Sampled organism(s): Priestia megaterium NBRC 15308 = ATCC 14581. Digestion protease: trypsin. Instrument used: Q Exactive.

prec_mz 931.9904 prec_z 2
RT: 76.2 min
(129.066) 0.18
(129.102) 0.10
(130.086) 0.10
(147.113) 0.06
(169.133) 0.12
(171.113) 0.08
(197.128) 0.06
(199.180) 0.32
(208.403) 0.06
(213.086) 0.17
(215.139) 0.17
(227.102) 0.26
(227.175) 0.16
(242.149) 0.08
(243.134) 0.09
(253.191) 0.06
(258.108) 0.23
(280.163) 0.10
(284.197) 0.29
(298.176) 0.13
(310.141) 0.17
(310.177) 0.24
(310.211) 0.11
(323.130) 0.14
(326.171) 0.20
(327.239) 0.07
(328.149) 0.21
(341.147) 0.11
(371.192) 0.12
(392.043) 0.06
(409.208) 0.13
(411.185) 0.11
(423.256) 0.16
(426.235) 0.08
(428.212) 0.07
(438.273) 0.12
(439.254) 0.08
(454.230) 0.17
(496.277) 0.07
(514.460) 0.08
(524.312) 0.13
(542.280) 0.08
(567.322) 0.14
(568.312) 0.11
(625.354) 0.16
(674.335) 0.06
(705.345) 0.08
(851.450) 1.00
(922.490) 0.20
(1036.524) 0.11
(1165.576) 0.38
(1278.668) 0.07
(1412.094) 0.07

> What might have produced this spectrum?
LLGAETIENAPETTLYK
Confidence in the match: 99%
Alternative assignments: n/a

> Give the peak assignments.
851.45 y7
1165.58 y10
199.18 a2
284.20 b3
227.10 int PE
310.18 y2
258.11 int GAE
328.15 int PET
922.49 y8
129.07 int GA
215.14 int TI
310.14 int PET-H2O
625.35 y5
423.26 y3
227.18 b2
567.32 b6-H2O
524.31 y4
371.19 int LGAE
1036.52 y9
129.10 y1-H2O
130.09 y1-NH3
243.13 int IE
542.28 int PETTL
171.11 int LG
705.35 int PETTLY
242.15 int LGA
1278.67 y11
428.21 int IENA
197.13 int TI-H2O
147.11 y1

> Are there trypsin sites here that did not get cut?
No.